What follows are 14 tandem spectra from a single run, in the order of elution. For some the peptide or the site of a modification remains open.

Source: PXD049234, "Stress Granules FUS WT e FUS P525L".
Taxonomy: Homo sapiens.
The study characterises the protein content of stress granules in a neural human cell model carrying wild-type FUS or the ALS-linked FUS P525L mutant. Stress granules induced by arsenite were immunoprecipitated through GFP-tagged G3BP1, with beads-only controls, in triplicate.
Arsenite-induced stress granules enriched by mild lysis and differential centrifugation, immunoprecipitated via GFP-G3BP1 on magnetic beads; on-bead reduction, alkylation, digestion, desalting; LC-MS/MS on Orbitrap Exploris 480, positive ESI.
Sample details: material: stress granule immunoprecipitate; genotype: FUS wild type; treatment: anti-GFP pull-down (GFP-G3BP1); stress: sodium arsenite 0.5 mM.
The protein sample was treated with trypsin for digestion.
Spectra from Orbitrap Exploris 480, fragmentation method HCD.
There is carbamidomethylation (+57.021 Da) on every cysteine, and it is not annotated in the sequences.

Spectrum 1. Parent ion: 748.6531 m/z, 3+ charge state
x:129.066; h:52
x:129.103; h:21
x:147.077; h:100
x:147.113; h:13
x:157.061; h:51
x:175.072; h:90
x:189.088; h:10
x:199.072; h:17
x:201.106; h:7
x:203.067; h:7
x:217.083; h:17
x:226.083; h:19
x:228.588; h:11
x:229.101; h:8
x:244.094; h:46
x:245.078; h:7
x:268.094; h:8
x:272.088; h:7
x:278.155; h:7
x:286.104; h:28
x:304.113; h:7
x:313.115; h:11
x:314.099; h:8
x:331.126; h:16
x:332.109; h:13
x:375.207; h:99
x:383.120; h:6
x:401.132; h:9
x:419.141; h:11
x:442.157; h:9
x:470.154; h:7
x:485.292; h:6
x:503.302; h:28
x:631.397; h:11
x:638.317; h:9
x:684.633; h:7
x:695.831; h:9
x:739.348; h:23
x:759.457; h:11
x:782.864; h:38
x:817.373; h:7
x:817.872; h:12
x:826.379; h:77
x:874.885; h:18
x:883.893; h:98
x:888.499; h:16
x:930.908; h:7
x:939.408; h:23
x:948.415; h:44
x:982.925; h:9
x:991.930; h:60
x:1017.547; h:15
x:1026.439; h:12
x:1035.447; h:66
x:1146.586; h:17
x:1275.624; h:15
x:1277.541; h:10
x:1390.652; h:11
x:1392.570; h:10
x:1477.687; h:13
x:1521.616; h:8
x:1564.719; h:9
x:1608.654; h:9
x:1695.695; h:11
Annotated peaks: y1 147.11; y2 278.16; y3 375.21; y4 503.30; y5 631.40; y6 759.46; y7 888.50; y8 1017.55; y9 1146.59; y10 1275.62; y10^2 638.32; y11 1390.65; y11^2 695.83; y12 1477.69; y12^2 739.35; y13 1564.72; y13^2 782.86; y14^2 826.38; y15^2 883.89; y16^2 948.42; y17^2 991.93; y18^2 1035.45; b2 175.07; y1-H2O 129.10; y4-H2O 485.29; y14-H2O^2 817.37; y14-NH3^2 817.87; y15-H2O^2 874.89; y16-H2O^2 939.41; y17-H2O^2 982.93; y18-H2O^2 1026.44; b2-H2O 157.06; b3-H2O 244.09; b4-H2O 331.13; a2 147.08; internal-SE-CO 189.09; internal-SE-H2O 199.07; internal-PM-CO 201.11; internal-DS 203.07; internal-SE 217.08; internal-PM 229.10; internal-ED 245.08; internal-SSE-H2O 286.10; internal-SSE 304.11; internal-SED-H2O 314.10; internal-SED 332.11; internal-SSED 419.14
Matches:
* SSSSEDSSSDEEEEQKKPMK	firm, 99%

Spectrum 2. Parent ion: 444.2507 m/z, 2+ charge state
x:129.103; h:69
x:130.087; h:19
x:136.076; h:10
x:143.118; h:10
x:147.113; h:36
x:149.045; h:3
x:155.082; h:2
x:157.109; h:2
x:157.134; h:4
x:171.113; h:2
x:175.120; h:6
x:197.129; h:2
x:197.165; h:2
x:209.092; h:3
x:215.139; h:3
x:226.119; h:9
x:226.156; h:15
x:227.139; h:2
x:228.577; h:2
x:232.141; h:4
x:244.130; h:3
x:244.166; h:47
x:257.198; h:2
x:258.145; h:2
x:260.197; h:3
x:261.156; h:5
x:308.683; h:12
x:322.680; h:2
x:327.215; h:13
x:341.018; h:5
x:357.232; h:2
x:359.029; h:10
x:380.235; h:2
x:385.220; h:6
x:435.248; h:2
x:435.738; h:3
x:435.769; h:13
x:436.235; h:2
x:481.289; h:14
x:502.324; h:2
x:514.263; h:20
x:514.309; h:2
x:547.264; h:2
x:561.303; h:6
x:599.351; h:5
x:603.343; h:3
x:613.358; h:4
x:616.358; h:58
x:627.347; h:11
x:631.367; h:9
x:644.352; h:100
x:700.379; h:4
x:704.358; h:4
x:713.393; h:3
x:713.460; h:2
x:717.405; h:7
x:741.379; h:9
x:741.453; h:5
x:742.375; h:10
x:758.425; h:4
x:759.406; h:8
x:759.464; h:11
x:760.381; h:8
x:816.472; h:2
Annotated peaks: y1 147.11; y2 261.16; b3 385.22; b4 514.26; b5 627.35; y1-H2O 129.10; y1-NH3 130.09; y2-NH3 244.13; a5 599.35; precursor-H2O^2 435.25; precursor-NH3^2 435.74
Matches:
* RIDEINK	tentative, 60%
Likely interfering peptide: AVRPGYPK (2+, m/z 444.26): b2 171.11; y2 244.17; b3 327.22; b5 481.29; y5 561.30; b6 644.35; y6 717.41; y7 816.47

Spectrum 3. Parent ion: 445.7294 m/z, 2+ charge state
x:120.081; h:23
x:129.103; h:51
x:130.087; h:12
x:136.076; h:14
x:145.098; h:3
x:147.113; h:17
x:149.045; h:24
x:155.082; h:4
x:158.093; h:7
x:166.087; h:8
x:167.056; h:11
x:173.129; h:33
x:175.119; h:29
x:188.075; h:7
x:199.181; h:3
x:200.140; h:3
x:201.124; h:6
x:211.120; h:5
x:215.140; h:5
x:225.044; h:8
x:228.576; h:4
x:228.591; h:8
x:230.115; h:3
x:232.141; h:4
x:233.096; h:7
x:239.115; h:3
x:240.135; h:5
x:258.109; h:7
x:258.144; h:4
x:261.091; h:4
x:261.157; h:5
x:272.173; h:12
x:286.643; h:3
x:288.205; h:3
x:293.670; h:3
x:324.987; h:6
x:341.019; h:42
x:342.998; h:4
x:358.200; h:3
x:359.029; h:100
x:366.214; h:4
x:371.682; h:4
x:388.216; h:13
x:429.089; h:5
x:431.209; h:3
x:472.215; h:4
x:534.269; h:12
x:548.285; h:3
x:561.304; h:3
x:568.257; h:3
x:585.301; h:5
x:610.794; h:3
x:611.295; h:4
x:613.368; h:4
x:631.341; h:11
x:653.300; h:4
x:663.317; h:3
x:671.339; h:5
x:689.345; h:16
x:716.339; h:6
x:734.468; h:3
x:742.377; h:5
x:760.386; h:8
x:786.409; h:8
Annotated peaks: y1 175.12; y4 548.29; y5 663.32; b4 472.22; b5 585.30; b6 716.34; y1-NH3 158.09; b2-NH3 211.12
Matches:
* ARDELMR	good, 90%

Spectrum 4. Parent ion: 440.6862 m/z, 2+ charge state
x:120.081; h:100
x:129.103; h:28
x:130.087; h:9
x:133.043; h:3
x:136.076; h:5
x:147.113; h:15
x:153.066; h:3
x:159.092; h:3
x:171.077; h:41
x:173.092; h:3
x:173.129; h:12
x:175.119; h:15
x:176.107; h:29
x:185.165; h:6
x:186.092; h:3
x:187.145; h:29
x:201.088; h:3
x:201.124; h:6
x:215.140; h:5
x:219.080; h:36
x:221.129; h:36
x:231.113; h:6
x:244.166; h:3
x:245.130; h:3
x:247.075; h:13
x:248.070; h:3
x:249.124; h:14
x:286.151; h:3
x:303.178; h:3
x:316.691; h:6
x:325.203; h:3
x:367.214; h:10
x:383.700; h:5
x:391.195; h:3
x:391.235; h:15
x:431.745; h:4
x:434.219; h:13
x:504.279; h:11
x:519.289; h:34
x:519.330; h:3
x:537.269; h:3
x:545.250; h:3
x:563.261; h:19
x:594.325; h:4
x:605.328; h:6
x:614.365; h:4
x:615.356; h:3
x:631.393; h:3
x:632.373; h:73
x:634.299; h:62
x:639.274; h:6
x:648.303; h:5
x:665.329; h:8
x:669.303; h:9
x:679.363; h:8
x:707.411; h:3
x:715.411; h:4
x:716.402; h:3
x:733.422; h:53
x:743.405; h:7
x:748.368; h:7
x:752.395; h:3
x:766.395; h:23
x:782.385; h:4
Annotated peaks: y1 175.12; y2 303.18; y3 434.22; y4 563.26; y5 634.30; b2 247.08; y2-NH3 286.15; y4-H2O 545.25; a2 219.08
Matches:
* DMAEMQR	firm, 99%

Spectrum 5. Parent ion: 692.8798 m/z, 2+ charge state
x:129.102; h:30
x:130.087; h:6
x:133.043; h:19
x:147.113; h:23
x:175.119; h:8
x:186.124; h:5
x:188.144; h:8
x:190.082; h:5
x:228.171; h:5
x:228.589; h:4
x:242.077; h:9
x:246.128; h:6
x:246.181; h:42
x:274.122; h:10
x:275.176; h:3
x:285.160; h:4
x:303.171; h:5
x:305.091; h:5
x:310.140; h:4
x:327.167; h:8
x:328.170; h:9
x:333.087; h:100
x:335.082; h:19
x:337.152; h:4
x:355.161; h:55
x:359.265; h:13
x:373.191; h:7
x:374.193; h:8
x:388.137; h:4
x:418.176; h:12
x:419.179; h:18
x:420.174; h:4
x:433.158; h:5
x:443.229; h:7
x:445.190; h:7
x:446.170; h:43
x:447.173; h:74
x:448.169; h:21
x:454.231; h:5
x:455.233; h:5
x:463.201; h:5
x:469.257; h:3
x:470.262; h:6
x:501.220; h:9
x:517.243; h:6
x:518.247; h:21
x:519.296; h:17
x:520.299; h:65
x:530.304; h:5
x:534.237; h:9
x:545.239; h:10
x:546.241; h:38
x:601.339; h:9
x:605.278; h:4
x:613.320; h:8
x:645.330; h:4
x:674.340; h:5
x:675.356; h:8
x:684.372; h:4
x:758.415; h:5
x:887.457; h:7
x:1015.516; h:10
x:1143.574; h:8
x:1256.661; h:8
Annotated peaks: y1 175.12; y4 530.30; y5 645.33; y6 758.42; y7 887.46; y8 1015.52; y9 1143.57; y10 1256.66; precursor-NH3^2 684.37
Matches:
* KLQQELDQLNR	good, 90%

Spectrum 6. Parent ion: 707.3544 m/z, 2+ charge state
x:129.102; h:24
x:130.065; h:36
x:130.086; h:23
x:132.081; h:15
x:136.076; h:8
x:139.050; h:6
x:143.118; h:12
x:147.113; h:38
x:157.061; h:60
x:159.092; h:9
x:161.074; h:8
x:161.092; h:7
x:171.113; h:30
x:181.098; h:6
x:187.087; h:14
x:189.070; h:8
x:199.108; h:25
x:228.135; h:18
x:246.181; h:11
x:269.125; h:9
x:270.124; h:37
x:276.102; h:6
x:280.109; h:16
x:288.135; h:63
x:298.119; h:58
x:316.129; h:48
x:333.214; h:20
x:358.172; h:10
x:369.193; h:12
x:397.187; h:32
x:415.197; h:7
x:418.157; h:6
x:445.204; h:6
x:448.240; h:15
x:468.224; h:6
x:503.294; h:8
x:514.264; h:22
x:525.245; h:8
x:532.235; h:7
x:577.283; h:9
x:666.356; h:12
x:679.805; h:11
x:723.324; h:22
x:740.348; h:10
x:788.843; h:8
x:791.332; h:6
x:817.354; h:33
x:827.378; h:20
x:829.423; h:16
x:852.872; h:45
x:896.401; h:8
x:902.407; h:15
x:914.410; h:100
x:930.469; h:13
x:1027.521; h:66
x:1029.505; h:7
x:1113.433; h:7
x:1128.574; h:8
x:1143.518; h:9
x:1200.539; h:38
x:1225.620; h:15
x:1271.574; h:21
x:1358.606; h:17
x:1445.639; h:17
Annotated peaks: y5 503.29; y6 666.36; y7 829.42; y8 930.47; y9 1027.52; y9^2 514.26; y10 1128.57; y11 1225.62; a2 161.09; Imm-Y 136.08
Matches:
* STPTPTYYGSLAR	good, 90%

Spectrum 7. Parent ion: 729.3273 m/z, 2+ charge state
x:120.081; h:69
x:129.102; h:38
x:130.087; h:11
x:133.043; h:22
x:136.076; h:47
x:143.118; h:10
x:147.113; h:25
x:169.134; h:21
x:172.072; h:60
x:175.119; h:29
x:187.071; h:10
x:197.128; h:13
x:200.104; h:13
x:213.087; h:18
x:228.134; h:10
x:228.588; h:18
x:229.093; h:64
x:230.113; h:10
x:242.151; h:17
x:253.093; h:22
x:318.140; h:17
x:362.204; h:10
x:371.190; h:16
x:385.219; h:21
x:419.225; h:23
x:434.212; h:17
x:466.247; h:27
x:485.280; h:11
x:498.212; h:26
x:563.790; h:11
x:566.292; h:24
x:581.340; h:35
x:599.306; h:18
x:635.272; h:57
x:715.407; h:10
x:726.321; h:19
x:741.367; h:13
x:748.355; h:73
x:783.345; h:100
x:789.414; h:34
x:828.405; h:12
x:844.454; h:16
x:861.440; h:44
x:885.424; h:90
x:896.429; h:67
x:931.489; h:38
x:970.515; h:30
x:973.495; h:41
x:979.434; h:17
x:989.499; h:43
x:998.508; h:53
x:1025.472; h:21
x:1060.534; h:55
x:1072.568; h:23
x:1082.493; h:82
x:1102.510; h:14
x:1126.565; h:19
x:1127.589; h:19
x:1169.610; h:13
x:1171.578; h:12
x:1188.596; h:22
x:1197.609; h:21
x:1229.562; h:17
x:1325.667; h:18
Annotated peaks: y1 147.11; y4 362.20; y5 419.23; y6 566.29; y7 726.32; y8 783.35; y9 896.43; y10 1025.47; y11 1082.49; y12 1229.56; b2 172.07; b3 229.09; y1-H2O 129.10; y1-NH3 130.09; Imm-F 120.08; Imm-C(cam) 133.04
Matches:
* NGGFGELGCFGGSAK	firm, 99%

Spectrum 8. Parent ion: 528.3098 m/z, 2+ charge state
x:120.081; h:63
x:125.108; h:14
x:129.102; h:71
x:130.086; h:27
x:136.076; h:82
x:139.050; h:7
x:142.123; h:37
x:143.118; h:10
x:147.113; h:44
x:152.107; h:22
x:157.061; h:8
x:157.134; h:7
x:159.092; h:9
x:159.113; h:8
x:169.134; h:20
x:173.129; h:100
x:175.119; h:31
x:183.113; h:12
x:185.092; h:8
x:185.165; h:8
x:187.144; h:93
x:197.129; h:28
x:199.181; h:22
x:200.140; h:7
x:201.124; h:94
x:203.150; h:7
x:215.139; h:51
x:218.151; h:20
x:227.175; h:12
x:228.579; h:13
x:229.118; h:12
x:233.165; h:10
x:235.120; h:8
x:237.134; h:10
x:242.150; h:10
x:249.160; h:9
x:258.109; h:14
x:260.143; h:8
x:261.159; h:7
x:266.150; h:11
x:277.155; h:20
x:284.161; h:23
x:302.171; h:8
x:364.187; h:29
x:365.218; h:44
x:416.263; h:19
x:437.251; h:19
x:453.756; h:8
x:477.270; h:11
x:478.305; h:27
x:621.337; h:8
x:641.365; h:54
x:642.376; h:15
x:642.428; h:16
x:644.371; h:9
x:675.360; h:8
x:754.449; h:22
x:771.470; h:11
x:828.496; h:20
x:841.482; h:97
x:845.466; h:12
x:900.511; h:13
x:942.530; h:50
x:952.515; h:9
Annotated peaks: y1 147.11; y2 218.15; y3 365.22; y4 478.31; y5 641.37; y6 754.45; y7 841.48; y8 942.53; b2 215.14; b3 302.17; y1-H2O 129.10; y1-NH3 130.09; y2-H2O 200.14; y2-NH3 201.12; b2-H2O 197.13; b3-H2O 284.16; a2 187.14; internal-LF-CO 233.17; internal-LY-CO 249.16; internal-LF 261.16; internal-LY 277.16; internal-SLY 364.19; internal-SLYL 477.27; Imm-F 120.08; Imm-Y 136.08
Matches:
* LTSLYLFAK	firm, 99%

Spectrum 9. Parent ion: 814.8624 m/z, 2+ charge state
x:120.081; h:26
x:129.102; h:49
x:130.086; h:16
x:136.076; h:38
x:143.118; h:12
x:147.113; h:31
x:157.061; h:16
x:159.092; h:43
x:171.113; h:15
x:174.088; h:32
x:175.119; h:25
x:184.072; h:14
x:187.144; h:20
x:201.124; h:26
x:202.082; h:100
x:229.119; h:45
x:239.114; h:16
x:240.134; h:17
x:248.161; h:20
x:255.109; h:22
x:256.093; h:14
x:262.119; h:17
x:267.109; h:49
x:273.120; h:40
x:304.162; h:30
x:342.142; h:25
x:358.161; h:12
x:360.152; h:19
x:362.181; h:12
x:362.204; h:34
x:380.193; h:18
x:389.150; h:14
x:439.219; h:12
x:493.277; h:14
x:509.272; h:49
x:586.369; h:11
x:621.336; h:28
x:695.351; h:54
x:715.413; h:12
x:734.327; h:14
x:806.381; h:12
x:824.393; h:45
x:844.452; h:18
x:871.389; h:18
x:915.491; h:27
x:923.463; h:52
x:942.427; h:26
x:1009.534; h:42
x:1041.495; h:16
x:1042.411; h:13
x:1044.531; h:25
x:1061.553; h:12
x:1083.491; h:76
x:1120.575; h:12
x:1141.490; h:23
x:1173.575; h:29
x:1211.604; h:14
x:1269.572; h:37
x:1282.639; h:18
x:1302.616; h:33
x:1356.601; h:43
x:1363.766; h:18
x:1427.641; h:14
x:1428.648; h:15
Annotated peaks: y1 147.11; y2 248.16; y3 362.20; y4 509.27; y5 695.35; y6 824.39; y7 923.46; y8 1083.49; y9 1269.57; y10 1356.60; y11 1427.64; b2 202.08; b3 273.12; b4 360.15; y1-H2O 129.10; y1-NH3 130.09; y6-H2O 806.38; b2-H2O 184.07; b3-H2O 255.11; b3-NH3 256.09; b4-H2O 342.14; a2 174.09; internal-VE-CO 201.12; internal-VE 229.12; internal-FN 262.12; internal-CVE 389.15; Imm-F 120.08; Imm-W 159.09; y11 iso1 1428.65
Matches:
* NSASWCVEWFNTK	firm, 99%

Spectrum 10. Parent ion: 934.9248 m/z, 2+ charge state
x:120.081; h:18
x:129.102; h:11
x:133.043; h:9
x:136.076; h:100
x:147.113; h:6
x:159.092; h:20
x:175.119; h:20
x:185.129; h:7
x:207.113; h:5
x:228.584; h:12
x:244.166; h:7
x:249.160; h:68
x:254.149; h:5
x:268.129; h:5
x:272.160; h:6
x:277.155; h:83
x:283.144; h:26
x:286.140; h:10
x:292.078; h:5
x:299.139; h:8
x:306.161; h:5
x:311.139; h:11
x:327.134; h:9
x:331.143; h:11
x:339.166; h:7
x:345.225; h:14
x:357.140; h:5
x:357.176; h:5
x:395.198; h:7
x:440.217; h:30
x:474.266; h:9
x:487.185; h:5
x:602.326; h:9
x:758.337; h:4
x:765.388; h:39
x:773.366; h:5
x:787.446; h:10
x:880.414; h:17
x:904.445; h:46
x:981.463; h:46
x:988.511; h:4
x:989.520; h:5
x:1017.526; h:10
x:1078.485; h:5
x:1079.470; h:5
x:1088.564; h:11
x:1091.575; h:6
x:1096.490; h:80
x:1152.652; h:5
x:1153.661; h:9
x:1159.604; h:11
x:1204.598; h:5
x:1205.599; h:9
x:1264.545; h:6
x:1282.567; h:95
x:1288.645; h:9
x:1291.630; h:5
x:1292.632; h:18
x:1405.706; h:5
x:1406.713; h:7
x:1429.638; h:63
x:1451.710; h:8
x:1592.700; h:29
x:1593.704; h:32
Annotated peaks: y1 175.12; y3 345.23; y4 474.27; y5 602.33; y6 765.39; y7 880.41; y8 981.46; y9 1096.49; y10 1282.57; y11 1429.64; y12 1592.70; b2 277.16; b3 440.22; b5 773.37; y9-H2O 1078.49; y9-NH3 1079.47; a2 249.16; internal-YF-CO 283.14; internal-YY-CO 299.14; internal-YF 311.14; internal-YY 327.13; Imm-F 120.08; Imm-Y 136.08; Imm-W 159.09; y12 iso1 1593.70
Matches:
* LYYFWDTDYQEGLR	firm, 99%
Likely interfering peptide: LASFYEAAIPEMESAIK (2+, m/z 935.47): y1 147.11; b2 185.13; b3 272.16; y8 904.45; y9 1017.53; y10 1088.56; y11 1159.60; y12 1288.65; y13 1451.71

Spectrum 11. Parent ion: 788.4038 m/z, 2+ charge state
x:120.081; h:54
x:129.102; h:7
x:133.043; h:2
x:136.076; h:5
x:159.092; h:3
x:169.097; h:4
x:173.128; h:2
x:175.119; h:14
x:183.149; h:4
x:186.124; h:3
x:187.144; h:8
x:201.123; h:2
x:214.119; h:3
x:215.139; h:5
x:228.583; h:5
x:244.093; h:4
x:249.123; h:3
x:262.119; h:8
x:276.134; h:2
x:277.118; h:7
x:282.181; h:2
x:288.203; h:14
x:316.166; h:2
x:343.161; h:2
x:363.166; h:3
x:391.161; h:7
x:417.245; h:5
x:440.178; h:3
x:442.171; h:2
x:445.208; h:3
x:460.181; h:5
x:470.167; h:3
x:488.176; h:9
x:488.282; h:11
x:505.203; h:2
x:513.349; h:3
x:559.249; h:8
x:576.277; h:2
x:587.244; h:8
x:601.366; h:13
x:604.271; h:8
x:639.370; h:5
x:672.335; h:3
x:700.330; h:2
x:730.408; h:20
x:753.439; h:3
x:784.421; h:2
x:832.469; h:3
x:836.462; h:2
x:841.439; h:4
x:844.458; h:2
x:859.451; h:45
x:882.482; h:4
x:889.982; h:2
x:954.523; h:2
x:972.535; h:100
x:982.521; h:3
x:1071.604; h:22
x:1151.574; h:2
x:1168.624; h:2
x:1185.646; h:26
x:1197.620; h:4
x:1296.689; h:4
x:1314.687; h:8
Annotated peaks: y1 175.12; y2 288.20; y3 417.25; y4 488.28; y5 601.37; y6 730.41; y7 859.45; y8 972.54; y9 1071.60; y10 1185.65; y11 1314.69; b3 262.12; b4 391.16; b5 505.20; b6 604.27; y7-H2O 841.44; y8-H2O 954.52; y10-NH3 1168.62; y11-H2O 1296.69; b5-NH3 488.18; b6-NH3 587.24; b7-NH3 700.33; a4 363.17; a6 576.28; internal-NV-CO 186.12; internal-NV 214.12; internal-EN 244.09; internal-FE-CO 249.12; internal-FE 277.12; internal-ENV 343.16; Imm-F 120.08
Matches:
* GGFENVLEEIAELR	firm, 99%

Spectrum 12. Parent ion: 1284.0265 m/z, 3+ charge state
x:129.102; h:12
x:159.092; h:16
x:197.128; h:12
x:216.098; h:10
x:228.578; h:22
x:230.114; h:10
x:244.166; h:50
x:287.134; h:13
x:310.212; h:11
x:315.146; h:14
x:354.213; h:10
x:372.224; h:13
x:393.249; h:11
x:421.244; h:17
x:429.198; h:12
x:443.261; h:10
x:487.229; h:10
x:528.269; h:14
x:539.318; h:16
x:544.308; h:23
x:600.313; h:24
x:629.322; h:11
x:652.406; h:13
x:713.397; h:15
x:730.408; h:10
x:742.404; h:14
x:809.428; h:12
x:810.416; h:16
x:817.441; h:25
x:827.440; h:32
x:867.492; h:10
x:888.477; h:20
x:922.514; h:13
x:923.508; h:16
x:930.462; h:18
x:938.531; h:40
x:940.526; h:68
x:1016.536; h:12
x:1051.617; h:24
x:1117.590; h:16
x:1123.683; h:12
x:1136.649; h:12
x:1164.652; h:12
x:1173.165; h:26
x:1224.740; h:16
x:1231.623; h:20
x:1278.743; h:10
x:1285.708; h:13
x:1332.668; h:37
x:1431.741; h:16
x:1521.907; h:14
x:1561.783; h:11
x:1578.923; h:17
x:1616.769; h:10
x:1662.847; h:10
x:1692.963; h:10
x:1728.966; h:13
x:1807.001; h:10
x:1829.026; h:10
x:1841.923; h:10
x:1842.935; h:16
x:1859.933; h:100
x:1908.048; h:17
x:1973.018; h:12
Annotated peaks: y2 244.17; y3 372.22; y4 443.26; y5 544.31; y7 730.41; y8 817.44; y9 888.48; y10 1016.54; y11 1117.59; y12 1231.62; y13 1332.67; y14 1431.74; y18 1859.93; y18^2 930.46; y19 1973.02; b5 600.31; b6 713.40; b7 827.44; b8 940.53; b10 1136.65; b16 1807.00; y1-H2O 129.10; y3-H2O 354.21; y18-H2O 1841.92; b2-H2O 197.13; b7-H2O 809.43; b7-NH3 810.42; b8-H2O 922.51; internal-SQ 216.10; internal-TQ 230.11; internal-SQA 287.13; internal-LPV 310.21; internal-WQ 315.15; internal-PTTE 429.20; internal-TWQA 487.23; internal-PTTEV 528.27; internal-PVITQ 539.32; internal-PVITQI 652.41; Imm-W 159.09; y18-H2O iso1 1842.94
Matches:
* ITWQALNLPVITQISQALPTTEVTNTQASSVTAQPK	firm, 99%

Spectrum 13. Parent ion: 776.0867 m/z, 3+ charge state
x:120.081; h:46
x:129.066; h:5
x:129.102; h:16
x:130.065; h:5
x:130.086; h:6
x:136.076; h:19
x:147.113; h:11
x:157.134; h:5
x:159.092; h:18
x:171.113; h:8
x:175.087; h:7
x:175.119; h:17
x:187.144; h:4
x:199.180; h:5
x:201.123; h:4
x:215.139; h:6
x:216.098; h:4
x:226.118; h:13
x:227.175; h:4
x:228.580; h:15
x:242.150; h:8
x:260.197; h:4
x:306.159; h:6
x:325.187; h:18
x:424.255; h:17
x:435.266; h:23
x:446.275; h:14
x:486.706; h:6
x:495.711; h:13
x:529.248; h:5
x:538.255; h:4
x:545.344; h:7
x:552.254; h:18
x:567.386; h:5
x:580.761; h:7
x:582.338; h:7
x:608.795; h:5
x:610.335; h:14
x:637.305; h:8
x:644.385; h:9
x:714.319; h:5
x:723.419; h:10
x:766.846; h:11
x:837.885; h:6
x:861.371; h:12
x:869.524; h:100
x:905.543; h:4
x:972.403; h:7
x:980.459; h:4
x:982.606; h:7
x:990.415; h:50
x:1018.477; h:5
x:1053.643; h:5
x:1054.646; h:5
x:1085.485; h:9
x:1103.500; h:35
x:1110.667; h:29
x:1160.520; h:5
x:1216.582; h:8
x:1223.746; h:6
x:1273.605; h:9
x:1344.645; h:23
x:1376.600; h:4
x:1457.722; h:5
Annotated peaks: y1 147.11; y2 260.20; y3 446.28; y4 545.34; y7 869.52; y7^2 435.27; y8 982.61; y9 1053.64; y10 1110.67; y11 1223.75; b8 861.37; b9 990.42; b9^2 495.71; b10 1103.50; b10^2 552.25; b11 1216.58; b11^2 608.80; b12 1273.61; b12^2 637.31; b13 1344.65; b14 1457.72; y1-H2O 129.10; y1-NH3 130.09; b7-H2O 714.32; b9-H2O 972.40; b9-H2O^2 486.71; b10-H2O 1085.49; internal-GA 129.07; internal-LG 171.11; internal-LL-CO 199.18; internal-PQ 226.12; internal-LL 227.18; internal-LGA 242.15; internal-PQV 325.19; internal-PQVV 424.26; internal-PQVVW 610.34; internal-PQVVWI 723.42; Imm-Y 136.08; Imm-W 159.09; y9 iso1 1054.65
Matches:
* TYGHSSVEELLGAIPQVVWIK	firm, 99%

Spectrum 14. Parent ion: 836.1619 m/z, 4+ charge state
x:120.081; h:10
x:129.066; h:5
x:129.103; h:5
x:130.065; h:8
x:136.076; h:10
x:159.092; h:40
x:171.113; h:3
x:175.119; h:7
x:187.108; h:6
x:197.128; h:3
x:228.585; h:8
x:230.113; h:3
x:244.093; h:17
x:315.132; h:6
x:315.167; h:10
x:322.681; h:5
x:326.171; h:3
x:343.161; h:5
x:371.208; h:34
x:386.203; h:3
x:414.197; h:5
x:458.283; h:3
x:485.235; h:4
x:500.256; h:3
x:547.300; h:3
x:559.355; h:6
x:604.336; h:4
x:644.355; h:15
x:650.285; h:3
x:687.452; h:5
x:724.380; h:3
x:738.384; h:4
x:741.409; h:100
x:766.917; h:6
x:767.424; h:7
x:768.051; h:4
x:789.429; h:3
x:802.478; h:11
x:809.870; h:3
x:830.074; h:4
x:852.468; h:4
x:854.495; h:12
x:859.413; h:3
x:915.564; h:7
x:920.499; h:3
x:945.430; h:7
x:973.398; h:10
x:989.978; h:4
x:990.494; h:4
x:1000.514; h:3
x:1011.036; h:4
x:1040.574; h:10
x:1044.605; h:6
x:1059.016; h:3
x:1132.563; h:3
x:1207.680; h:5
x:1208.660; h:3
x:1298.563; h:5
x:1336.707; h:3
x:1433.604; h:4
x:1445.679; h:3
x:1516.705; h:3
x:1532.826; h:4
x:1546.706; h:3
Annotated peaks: y1 175.12; y4 547.30; y5 644.36; y5^2 322.68; y6 741.41; y6^2 371.21; y7 854.50; y8 1040.57; b2 129.07; b3 244.09; b4 343.16; b5 414.20; b6 485.24; y6-NH3 724.38; b9-H2O 738.38; a4 315.17; a5 386.20; internal-VA 171.11; Imm-F 120.08; Imm-W 159.09
Matches:
* GADVAAATVLTFLDSHCEVNTEWLPPMLQR	good, 90%